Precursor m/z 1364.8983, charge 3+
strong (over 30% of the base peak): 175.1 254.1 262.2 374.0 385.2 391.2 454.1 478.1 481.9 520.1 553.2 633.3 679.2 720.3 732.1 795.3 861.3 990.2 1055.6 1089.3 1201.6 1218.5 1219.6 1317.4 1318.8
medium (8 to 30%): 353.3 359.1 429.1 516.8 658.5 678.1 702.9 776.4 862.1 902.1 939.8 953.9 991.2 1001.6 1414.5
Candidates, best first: no peptide assigned
Observed mass: 4091.673 Da

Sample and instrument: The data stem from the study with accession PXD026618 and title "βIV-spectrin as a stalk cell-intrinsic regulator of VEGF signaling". The sample originates from Mus musculus. The sample: material: endothelial cells; extract: phosphopeptide enrichment, TiO2. What were the spectra measured on? Orbitrap Fusion Lumos. Fragments were measured at unit resolution, so match them within 0.5 m/z.